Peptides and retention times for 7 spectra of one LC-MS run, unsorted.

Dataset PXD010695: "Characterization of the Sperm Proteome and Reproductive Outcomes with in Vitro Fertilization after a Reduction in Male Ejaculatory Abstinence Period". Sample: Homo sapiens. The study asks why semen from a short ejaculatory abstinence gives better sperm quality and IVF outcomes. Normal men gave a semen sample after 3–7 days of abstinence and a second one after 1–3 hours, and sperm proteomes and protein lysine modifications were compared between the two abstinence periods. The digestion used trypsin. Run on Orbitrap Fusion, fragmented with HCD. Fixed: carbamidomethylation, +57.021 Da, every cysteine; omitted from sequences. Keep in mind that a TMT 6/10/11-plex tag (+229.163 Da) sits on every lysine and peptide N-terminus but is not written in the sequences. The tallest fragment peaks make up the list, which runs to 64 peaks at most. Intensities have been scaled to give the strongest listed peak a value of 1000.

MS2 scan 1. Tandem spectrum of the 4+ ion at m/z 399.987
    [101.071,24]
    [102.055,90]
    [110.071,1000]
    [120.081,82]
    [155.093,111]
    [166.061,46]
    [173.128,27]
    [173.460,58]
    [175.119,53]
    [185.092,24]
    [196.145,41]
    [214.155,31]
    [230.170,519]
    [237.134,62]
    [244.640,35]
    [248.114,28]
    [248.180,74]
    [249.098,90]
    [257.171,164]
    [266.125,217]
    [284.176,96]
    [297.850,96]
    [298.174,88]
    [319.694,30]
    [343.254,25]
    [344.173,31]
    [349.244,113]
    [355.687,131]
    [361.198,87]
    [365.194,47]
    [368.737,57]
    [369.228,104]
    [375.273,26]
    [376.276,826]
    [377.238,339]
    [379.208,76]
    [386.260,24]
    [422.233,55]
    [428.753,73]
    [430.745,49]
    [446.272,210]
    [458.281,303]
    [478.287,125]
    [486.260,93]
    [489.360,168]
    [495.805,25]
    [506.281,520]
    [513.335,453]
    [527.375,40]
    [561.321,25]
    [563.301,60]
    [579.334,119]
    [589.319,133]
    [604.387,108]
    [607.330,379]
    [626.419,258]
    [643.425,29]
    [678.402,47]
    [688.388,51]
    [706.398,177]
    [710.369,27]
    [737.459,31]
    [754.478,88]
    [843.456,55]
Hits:
- FETVHQIHK [secure, 99%]
Marked peaks: 376.276 (y1), 513.335 (y2), 257.171 (y2²⁺), 626.419 (y3), 754.478 (y4), 446.272 (y5²⁺), 297.850 (y5³⁺), 495.805 (y6²⁺), 377.238 (b1), 506.281 (b2), 607.330 (b3), 706.398 (b4), 843.456 (b5), 422.233 (b5²⁺), 486.260 (b6²⁺), 369.228 (y4-NH3²⁺), 589.319 (b3-H2O), 688.388 (b4-H2O), 349.244 (a1), 478.287 (a2), 579.334 (a3), 678.402 (a4), 237.134 (int. VH), 266.125 (int. HQ), 365.194 (int. VHQ), 379.208 (int. HQI), 101.071 (immonium Q), 102.055 (immonium E), 110.071 (immonium H), 120.081 (immonium F), 230.170 (intact tag)
Elution time: 16.8 minutes

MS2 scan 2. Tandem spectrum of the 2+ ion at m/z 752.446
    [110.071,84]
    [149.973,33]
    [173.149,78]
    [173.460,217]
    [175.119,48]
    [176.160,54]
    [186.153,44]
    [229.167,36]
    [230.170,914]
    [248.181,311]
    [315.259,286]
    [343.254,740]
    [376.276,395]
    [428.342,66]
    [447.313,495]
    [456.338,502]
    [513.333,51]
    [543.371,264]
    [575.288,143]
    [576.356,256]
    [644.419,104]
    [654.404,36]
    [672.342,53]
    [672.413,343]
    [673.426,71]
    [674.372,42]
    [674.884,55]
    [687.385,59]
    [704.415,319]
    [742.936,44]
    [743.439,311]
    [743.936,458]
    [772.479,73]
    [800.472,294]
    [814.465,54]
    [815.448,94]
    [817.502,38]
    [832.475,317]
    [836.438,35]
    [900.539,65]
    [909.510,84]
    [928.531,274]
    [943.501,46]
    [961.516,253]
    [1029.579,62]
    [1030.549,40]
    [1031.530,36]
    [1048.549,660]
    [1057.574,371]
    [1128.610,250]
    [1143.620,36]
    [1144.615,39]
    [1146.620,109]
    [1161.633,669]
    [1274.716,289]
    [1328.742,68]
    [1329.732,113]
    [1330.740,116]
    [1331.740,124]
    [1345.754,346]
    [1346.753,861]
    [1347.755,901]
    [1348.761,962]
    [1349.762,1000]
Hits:
- LLSEQQEAK [secure, 99%]
Marked peaks: 376.276 (y1), 447.313 (y2), 576.356 (y3), 704.415 (y4), 832.475 (y5), 961.516 (y6), 1048.549 (y7), 1161.633 (y8), 343.254 (b1), 456.338 (b2), 543.371 (b3), 672.413 (b4), 800.472 (b5), 928.531 (b6), 1057.574 (b7), 1128.610 (b8), 687.385 (y4-NH3), 814.465 (y5-H2O), 815.448 (y5-NH3), 943.501 (y6-H2O), 1031.530 (y7-NH3), 1143.620 (y8-H2O), 1144.615 (y8-NH3), 654.404 (b4-H2O), 315.259 (a1), 428.342 (a2), 644.419 (a4), 772.479 (a5), 900.539 (a6), 1029.579 (a7), 743.439 (p-H2O²⁺), 743.936 (p-NH3²⁺), 230.170 (intact tag)
Elution time: 20.1 minutes

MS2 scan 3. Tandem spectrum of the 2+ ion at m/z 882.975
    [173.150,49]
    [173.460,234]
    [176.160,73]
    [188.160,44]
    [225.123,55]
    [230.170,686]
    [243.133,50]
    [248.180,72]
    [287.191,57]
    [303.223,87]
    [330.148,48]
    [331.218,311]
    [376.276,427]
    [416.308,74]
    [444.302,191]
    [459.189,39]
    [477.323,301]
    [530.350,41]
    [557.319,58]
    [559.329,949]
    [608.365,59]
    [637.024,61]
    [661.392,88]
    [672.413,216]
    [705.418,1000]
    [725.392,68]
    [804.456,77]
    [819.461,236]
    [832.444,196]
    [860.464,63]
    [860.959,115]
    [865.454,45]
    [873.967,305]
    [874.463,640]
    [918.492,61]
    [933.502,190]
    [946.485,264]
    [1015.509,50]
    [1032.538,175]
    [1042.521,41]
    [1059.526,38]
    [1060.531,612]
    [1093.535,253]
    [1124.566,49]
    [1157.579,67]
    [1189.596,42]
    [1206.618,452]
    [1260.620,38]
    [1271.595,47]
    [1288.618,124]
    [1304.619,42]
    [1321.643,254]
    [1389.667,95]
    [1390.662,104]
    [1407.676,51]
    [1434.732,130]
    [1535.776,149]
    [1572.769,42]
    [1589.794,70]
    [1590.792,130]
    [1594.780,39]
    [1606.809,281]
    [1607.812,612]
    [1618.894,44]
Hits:
- TIDLCNNPMTK [secure, 99%]
Marked peaks: 376.276 (y1), 477.323 (y2), 608.365 (y3), 705.418 (y4), 819.461 (y5), 933.502 (y6), 1093.535 (y7), 1206.618 (y8), 1321.643 (y9), 1434.732 (y10), 331.218 (b1), 444.302 (b2), 559.329 (b3), 672.413 (b4), 832.444 (b5), 946.485 (b6), 1060.531 (b7), 1157.579 (b8), 1288.618 (b9), 1389.667 (b10), 1189.596 (y8-NH3), 1304.619 (y9-NH3), 1042.521 (b7-H2O), 1271.595 (b9-NH3), 303.223 (a1), 416.308 (a2), 918.492 (a6), 1032.538 (a7), 1260.620 (a9), 873.967 (p-H2O²⁺), 874.463 (p-NH3²⁺), 330.148 (int. PMT), 230.170 (intact tag), 1390.662 (b10 isotope)
Elution time: 24.5 minutes

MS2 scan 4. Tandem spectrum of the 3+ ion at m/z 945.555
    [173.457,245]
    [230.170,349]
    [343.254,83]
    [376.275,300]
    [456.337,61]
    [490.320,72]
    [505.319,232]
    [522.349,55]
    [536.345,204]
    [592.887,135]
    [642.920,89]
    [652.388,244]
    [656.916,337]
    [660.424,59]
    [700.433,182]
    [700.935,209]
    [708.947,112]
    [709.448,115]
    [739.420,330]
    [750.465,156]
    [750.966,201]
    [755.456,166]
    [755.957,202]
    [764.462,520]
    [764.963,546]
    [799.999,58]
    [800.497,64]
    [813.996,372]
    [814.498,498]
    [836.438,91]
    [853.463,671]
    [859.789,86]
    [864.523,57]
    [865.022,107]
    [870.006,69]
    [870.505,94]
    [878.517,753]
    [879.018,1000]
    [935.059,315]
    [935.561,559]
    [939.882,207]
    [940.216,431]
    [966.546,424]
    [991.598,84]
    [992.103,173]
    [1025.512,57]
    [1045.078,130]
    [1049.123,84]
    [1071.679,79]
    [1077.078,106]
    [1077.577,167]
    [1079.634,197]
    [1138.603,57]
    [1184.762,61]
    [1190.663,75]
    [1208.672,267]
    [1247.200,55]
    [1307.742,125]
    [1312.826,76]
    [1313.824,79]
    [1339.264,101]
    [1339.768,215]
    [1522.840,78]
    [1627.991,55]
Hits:
- LIKEELQSQVELLNSFEK [secure, 99%]
Marked peaks: 376.275 (y1), 505.319 (y2), 652.388 (y3), 739.420 (y4), 853.463 (y5), 966.546 (y6), 1079.634 (y7), 1208.672 (y8), 1307.742 (y9), 1522.840 (y11), 343.254 (b1), 456.337 (b2), 1071.679 (b5), 536.345 (b5²⁺), 1184.762 (b6), 592.887 (b6²⁺), 1312.826 (b7), 656.916 (b7²⁺), 700.433 (b8²⁺), 764.462 (b9²⁺), 813.996 (b10²⁺), 878.517 (b11²⁺), 935.059 (b12²⁺), 991.598 (b13²⁺), 836.438 (y5-NH3), 1190.663 (y8-H2O), 755.456 (b9-H2O²⁺), 870.006 (b11-NH3²⁺), 939.882 (p-NH3³⁺), 230.170 (intact tag), 700.935 (b8²⁺ isotope), 755.957 (b9-H2O²⁺ isotope), 764.963 (b9²⁺ isotope), 814.498 (b10²⁺ isotope), 870.505 (b11-NH3²⁺ isotope), 879.018 (b11²⁺ isotope), 935.561 (b12²⁺ isotope), 940.216 (p-NH3³⁺ isotope), 992.103 (b13²⁺ isotope), 1313.824 (b7 isotope)
Elution time: 34.4 minutes

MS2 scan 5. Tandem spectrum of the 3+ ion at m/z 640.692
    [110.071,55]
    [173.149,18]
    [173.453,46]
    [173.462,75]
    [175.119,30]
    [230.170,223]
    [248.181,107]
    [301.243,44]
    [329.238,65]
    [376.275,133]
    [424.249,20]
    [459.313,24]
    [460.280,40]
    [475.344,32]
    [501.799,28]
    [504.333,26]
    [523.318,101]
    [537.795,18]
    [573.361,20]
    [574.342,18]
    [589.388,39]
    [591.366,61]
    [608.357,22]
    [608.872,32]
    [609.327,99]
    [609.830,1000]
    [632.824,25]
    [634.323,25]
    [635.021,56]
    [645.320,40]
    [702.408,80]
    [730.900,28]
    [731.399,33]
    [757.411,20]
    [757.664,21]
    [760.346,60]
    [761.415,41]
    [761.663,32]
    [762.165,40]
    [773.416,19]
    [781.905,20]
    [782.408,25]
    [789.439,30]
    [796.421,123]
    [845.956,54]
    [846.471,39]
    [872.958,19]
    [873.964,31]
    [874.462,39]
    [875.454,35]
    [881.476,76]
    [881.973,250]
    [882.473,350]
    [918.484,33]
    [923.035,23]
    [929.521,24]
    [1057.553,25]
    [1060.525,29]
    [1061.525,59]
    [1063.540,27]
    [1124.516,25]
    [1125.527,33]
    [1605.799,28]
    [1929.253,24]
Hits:
- VMLESEREQNVK [secure, 99%]
Marked peaks: 376.275 (y1), 475.344 (y2), 589.388 (y3), 501.799 (y6²⁺), 609.830 (y8²⁺), 730.900 (y10²⁺), 796.421 (y11²⁺), 329.238 (b1), 460.280 (b2), 573.361 (b3), 702.408 (b4), 789.439 (b5), 918.484 (b6), 537.795 (b7²⁺), 1057.553 (b7-NH3), 301.243 (a1), 635.021 (p-NH3³⁺), 230.170 (intact tag), 731.399 (y10²⁺ isotope)
Elution time: 18.7 minutes

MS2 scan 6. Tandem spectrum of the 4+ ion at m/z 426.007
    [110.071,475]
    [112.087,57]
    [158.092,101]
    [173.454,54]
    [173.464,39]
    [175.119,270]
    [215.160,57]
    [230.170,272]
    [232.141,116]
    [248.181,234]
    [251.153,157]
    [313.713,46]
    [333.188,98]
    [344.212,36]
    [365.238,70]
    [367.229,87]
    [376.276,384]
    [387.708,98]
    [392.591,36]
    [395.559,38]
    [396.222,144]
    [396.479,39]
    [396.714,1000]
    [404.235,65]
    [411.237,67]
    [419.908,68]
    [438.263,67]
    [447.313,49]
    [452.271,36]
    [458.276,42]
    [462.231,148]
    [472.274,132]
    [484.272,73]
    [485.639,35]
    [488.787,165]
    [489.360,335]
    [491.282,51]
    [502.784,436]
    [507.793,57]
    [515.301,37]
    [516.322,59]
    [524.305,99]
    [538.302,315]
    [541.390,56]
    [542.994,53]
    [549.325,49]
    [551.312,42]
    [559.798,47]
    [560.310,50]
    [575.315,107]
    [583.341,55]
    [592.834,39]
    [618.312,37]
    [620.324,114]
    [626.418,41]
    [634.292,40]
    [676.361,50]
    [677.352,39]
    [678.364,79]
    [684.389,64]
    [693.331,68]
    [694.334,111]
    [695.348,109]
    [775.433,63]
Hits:
- KACGEAHLK [probable, 95%]
Marked peaks: 376.276 (y1), 489.360 (y2), 626.418 (y3), 313.713 (y3²⁺), 438.263 (b4²⁺), 502.784 (b5²⁺), 538.302 (b6²⁺), 110.071 (immonium H), 230.170 (intact tag)
Elution time: 12.2 minutes

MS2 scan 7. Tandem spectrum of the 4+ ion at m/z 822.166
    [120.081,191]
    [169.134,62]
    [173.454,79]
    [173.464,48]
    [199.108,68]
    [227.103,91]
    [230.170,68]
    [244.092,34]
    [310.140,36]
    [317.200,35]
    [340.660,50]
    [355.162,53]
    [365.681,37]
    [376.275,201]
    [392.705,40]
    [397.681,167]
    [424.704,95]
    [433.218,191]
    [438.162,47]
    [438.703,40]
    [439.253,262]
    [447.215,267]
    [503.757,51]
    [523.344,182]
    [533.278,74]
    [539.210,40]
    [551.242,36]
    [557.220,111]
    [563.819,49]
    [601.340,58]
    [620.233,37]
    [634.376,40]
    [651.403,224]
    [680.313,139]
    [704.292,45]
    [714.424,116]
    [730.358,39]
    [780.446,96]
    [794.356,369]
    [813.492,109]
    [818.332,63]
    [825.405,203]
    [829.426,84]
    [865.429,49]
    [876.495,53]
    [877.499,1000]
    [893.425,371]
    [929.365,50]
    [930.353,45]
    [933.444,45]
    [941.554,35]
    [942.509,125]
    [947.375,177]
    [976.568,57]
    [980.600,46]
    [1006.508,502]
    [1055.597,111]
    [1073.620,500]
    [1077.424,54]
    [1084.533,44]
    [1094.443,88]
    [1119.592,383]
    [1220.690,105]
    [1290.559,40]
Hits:
- SSEM[+15.9949]NVLIPTEGGDFNEFPVPEQFK [secure, 99%]
Marked peaks: 376.275 (y1), 523.344 (y2), 651.403 (y3), 780.446 (y4), 877.499 (y5), 439.253 (y5²⁺), 976.568 (y6), 1073.620 (y7), 1220.690 (y8), 317.200 (b1), 533.278 (b3), 680.313 (b4), 794.356 (b5), 893.425 (b6), 1006.508 (b7), 1119.592 (b8), 634.376 (y3-NH3), 730.358 (b5-CH4SO), 829.426 (b6-CH4SO), 942.509 (b7-CH4SO), 1055.597 (b8-CH4SO), 865.429 (a6), 199.108 (int. PT), 227.103 (int. PE), 244.092 (int. NE), 355.162 (int. PEQ), 557.220 (int. PTEGGD), 120.081 (immonium F), 230.170 (intact tag)
Elution time: 33.0 minutes